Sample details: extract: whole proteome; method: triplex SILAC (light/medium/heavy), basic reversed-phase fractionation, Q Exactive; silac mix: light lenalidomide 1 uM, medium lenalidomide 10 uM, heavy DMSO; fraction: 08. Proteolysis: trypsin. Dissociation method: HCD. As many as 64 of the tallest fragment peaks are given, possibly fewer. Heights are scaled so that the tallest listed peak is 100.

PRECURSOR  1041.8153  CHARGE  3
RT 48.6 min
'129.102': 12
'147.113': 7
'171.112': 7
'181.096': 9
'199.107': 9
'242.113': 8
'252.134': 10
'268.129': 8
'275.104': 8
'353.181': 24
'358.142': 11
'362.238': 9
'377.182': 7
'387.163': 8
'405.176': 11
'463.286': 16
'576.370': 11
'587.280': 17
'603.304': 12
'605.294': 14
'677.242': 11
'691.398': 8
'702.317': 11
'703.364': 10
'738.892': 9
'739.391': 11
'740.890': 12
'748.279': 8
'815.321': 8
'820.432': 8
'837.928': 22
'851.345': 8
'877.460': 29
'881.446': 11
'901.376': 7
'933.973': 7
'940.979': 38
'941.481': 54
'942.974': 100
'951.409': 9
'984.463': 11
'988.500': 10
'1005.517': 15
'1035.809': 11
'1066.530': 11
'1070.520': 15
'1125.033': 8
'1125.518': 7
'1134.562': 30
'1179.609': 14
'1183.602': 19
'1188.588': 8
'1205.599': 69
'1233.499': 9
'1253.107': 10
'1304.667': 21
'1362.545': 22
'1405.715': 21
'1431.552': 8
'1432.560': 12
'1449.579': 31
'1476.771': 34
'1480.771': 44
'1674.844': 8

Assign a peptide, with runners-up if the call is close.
{"[+42.0106]-MTTDEGAKNNEESPTATVAEQGEDITSKK": "near certain, 99%"}

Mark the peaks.
147.113 y1, 362.238 y3, 463.286 y4, 576.370 y5, 691.398 y6, 820.432 y7, 877.460 y8, 1005.517 y9, 1134.562 y10, 1205.599 y11, 603.304 y11^2, 1304.667 y12, 1405.715 y13, 703.364 y13^2, 1674.844 y16, 837.928 y16^2, 881.446 y17^2, 1188.588 y22^2, 275.104 b2, 677.242 b6, 748.279 b7, 1233.499 b11, 1362.545 b12, 1449.579 b13, 129.102 y1-H2O, 988.500 y9-NH3, 358.142 b3-H2O, 1431.552 b13-H2O, 1432.560 b13-NH3, 851.345 b16-NH3^2, 901.376 b17-H2O^2, 951.409 b18-NH3^2, 1035.809 p-H2O^3, 171.112 internal-VA, 181.096 internal-PT-H2O, 199.107 internal-PT

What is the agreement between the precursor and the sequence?
Compared with the calculated m/z (1041.8139), the error amounts to +1.4 ppm.

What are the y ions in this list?
y1, y3, y4, y5, y6, y7, y8, y9, y10, y11, y12, y13, y16, y17 and y22.